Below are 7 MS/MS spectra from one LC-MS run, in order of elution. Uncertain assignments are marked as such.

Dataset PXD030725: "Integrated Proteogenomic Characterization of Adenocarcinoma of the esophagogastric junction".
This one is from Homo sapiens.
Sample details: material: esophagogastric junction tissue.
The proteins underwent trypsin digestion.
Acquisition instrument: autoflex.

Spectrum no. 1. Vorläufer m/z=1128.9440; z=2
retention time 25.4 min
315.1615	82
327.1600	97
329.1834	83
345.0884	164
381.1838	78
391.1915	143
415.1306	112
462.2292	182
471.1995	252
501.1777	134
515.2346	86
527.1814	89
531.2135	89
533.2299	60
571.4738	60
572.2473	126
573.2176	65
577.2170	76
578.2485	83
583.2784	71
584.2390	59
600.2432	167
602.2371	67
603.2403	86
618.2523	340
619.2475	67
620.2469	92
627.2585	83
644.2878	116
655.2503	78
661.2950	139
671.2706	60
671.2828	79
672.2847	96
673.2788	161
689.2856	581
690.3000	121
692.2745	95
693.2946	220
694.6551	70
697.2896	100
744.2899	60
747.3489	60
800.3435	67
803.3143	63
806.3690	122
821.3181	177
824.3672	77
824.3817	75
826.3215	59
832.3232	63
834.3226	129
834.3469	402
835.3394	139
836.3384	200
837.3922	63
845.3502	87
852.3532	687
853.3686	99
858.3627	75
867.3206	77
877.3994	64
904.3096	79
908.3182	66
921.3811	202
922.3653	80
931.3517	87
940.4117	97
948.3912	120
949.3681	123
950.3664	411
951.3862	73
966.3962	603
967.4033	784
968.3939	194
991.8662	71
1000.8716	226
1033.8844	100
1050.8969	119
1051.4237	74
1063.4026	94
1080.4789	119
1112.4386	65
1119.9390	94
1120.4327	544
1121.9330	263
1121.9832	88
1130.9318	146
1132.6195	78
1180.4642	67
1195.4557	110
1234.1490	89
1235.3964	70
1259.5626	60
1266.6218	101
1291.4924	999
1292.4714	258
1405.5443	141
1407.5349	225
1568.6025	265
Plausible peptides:
1. ASVC[+57.0215]AEAYNPDEEEDDAESR 0.90
Fragment matches: 391.1915 y3+ | 462.2292 y4+ | 692.2745 y6+ | 821.3181 y7+ | 950.3664 y8+ | 1291.4924 y11+ | 1405.5443 y12+ | 1568.6025 y13+ | 618.2523 b6+ | 689.2856 b7+ | 852.3532 b8+ | 966.3962 b9+ | 803.3143 y7-H2O+ | 991.8662 y17-NH3++ | 471.1995 b5-H2O+ | 600.2432 b6-H2O+ | 671.2828 b7-H2O+ | 834.3469 b8-H2O+ | 948.3912 b9-H2O+ | 949.3681 b9-NH3+ | 661.2950 a7+ | 1119.9390 precursor-H2O++ | 1120.4327 precursor-NH3++

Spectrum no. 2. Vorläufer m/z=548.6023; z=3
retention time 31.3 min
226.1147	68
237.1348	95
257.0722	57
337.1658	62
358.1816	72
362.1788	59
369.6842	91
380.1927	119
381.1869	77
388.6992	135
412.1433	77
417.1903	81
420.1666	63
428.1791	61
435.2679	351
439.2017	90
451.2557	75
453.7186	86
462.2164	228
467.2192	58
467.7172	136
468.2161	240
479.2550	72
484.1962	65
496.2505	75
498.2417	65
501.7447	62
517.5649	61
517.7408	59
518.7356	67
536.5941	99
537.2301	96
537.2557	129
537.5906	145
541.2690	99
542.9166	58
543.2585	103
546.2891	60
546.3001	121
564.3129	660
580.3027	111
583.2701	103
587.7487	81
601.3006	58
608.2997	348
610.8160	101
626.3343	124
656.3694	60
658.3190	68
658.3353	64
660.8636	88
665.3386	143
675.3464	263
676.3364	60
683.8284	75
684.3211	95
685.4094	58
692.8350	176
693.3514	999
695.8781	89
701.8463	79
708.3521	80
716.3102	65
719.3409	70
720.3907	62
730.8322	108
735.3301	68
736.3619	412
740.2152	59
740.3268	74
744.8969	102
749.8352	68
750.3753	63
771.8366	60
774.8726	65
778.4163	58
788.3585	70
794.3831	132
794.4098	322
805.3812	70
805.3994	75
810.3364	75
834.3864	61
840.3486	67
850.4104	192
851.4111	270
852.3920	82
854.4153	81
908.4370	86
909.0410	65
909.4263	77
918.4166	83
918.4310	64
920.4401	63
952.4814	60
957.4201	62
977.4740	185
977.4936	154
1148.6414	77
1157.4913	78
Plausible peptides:
1. IEHVEQNTEEFLR 0.99
Fragment matches: 435.2679 y3+ | 564.3129 y4+ | 693.3514 y5+ | 794.4098 y6+ | 908.4370 y7+ | 583.2701 y9++ | 380.1927 b3+ | 479.2550 b4+ | 608.2997 b5+ | 736.3619 b6+ | 850.4104 b7+ | 735.3301 b12++ | 546.3001 y4-H2O+ | 675.3464 y5-H2O+ | 676.3364 y5-NH3+ | 388.6992 y6-H2O++ | 692.8350 y11-NH3++ | 362.1788 b3-H2O+ | 719.3409 b6-NH3+ | 417.1903 b7-NH3++ | 467.2192 b8-H2O++ | 467.7172 b8-NH3++ | 580.3027 a5+ | 542.9166 precursor-NH3+++ | 237.1348 HV internal

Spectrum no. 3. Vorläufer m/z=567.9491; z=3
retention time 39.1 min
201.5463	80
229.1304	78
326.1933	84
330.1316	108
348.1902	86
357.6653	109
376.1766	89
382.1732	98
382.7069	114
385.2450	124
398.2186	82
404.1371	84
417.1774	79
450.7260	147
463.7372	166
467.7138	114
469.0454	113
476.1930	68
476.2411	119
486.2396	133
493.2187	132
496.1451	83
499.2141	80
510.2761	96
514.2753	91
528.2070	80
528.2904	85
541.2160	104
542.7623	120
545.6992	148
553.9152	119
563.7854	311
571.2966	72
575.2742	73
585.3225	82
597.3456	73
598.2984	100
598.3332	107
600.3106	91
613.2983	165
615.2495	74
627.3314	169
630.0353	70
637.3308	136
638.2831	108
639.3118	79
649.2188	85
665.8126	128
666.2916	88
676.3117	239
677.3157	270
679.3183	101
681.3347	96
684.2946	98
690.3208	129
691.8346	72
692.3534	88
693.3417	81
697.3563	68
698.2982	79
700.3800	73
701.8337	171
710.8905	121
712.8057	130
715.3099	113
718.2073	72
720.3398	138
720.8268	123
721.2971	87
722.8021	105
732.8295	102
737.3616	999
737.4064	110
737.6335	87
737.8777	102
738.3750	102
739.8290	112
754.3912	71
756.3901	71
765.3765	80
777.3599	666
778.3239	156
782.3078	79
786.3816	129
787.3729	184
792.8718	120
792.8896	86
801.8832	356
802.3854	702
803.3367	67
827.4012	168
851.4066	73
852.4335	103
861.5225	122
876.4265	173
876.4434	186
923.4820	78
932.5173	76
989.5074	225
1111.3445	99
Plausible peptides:
1. VEAEFHLVTAEEAEK 0.99
Fragment matches: 676.3117 y6+ | 777.3599 y7+ | 876.4265 y8+ | 989.5074 y9+ | 563.7854 y10++ | 637.3308 y11++ | 701.8337 y12++ | 737.3616 y13++ | 801.8832 y14++ | 792.8718 y14-H2O++ | 385.2450 LVTA internal | 398.2186 FHL internal

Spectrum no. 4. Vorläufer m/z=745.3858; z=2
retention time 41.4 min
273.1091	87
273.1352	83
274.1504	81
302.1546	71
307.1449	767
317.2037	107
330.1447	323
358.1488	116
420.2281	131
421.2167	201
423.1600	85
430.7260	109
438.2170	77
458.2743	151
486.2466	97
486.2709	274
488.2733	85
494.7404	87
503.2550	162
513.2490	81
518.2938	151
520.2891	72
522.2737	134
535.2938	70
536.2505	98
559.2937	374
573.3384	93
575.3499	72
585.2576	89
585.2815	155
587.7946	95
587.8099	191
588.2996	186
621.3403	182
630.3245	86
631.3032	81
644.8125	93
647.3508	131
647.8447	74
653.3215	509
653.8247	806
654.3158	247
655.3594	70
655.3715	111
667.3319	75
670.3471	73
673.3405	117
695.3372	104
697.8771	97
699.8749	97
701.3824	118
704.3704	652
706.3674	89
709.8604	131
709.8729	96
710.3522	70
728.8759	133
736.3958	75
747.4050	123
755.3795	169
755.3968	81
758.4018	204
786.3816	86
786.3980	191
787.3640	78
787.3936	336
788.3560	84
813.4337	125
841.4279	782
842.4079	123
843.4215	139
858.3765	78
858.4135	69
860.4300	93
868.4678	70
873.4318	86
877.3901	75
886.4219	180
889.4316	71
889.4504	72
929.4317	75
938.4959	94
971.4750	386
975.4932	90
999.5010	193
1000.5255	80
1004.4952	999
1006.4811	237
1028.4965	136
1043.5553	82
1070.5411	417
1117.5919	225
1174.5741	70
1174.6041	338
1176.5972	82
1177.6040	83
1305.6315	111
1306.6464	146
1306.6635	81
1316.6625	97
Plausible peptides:
1. ALMGLYHGQVLC[+57.0215]K 0.99
Fragment matches: 307.1449 y2+ | 420.2281 y3+ | 647.3508 y5+ | 704.3704 y6+ | 841.4279 y7+ | 421.2167 y7++ | 1004.4952 y8+ | 1117.5919 y9+ | 559.2937 y9++ | 1174.6041 y10+ | 587.8099 y10++ | 1305.6315 y11+ | 653.3215 y11++ | 709.8729 y12++ | 486.2709 b5+ | 786.3980 b7+ | 843.4215 b8+ | 971.4750 b9+ | 486.2466 b9++ | 1070.5411 b10+ | 630.3245 y5-NH3+ | 644.8125 y11-NH3++ | 758.4018 a7+ | 736.3958 precursor-H2O++ | 302.1546 LMG internal | 358.1488 YHG internal | 653.8247 y11++ isotope

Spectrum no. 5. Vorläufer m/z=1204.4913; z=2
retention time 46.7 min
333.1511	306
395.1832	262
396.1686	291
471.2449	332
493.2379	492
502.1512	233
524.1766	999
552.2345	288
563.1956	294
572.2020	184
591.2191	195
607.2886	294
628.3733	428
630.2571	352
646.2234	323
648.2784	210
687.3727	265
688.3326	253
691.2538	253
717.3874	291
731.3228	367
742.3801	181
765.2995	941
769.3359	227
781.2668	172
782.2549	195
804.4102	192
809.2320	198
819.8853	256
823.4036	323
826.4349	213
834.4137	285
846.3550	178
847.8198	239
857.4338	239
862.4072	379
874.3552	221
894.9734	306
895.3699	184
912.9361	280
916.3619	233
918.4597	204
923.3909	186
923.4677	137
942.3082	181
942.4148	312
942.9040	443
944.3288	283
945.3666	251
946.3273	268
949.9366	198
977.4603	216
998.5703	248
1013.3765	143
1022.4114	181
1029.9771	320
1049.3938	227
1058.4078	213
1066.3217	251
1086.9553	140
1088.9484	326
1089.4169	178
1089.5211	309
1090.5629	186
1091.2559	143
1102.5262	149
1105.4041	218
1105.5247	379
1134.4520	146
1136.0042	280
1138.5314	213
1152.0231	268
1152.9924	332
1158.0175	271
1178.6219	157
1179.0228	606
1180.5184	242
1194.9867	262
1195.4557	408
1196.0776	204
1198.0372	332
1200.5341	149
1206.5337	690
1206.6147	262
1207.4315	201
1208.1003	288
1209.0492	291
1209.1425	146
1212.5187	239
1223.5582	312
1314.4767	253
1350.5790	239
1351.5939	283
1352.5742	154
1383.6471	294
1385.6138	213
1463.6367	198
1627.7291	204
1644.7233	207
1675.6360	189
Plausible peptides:
1. SMMSSYSAADRSM[+15.9949]MSSYSAADR 0.35
2. SMMSSYSAADRSMM[+15.9949]SSYSAADR 0.25
The fragments leave the site open.
Fragment matches (best match): 769.3359 y7+ | 1134.4520 y10+ | 942.9040 y17++ | 524.1766 b5+ | 916.3619 b9+ | 945.3666 b17++ | 1086.9553 y20-NH3++ | 1013.3765 b10-H2O+ | 1195.4557 precursor-H2O++

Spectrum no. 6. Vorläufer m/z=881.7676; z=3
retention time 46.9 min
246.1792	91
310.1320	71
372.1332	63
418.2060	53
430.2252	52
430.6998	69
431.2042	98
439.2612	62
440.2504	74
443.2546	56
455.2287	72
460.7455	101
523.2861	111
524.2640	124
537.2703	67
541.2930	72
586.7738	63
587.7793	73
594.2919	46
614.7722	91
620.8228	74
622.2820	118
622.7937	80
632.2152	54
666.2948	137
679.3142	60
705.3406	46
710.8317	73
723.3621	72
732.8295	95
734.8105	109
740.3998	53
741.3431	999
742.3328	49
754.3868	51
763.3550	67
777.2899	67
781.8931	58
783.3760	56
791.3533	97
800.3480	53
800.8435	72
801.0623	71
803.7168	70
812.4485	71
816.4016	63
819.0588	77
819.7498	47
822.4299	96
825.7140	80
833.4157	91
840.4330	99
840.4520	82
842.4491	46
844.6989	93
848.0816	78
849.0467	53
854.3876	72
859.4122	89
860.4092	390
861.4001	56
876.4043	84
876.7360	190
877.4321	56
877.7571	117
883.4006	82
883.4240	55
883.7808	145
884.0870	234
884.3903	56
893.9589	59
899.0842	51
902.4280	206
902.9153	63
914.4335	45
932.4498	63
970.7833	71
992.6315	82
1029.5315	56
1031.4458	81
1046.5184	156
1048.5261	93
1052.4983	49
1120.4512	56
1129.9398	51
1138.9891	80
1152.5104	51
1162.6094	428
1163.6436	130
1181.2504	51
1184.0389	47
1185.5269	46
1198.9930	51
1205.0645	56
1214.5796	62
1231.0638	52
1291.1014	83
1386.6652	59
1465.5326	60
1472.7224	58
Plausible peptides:
1. ATLGPTPTTPPQPPDPSQPPPGPMQH 0.90
Fragment matches: 666.2948 y6+ | 763.3550 y7+ | 860.4092 y8+ | 430.6998 y8++ | 586.7738 y11++ | 741.3431 y14++ | 902.4280 y17++ | 440.2504 b5+ | 541.2930 b6+ | 840.4520 b9+ | 1162.6094 b12+ | 732.8295 y14-NH3++ | 523.2861 b6-H2O+ | 822.4299 b9-H2O+ | 812.4485 a9+ | 622.2820 PPDPSQ internal

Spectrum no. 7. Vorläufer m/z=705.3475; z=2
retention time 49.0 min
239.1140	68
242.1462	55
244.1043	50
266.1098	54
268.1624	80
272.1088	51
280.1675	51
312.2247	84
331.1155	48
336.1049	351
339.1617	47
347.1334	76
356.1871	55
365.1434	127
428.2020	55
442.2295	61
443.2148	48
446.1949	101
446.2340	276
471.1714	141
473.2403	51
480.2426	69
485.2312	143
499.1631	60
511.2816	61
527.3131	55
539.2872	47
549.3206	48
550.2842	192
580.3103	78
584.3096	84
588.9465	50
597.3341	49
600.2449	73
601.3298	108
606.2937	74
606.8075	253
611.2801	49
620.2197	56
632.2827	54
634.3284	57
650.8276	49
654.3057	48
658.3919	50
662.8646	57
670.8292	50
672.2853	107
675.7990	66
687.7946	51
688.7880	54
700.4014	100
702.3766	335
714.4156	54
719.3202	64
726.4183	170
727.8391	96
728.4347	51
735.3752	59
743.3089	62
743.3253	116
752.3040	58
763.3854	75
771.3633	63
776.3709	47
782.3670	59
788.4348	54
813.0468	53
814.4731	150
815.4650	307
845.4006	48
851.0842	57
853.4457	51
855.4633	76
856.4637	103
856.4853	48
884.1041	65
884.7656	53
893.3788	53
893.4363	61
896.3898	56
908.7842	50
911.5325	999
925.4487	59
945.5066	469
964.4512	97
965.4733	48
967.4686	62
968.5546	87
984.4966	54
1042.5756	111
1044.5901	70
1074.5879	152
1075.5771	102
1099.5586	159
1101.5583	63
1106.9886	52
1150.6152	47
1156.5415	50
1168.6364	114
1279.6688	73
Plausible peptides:
1. MGM[+15.9949]YPGVLVPSSR 0.50
2. M[+15.9949]GMYPGVLVPSSR 0.35
The fragments leave the site open.
Fragment matches (best match): 446.2340 y4+ | 658.3919 y6+ | 814.4731 y8+ | 911.5325 y9+ | 1074.5879 y10+ | 336.1049 b3+ | 499.1631 b4+ | 752.3040 b7+ | 964.4512 b9+ | 471.1714 a4+ | 312.2247 VLV internal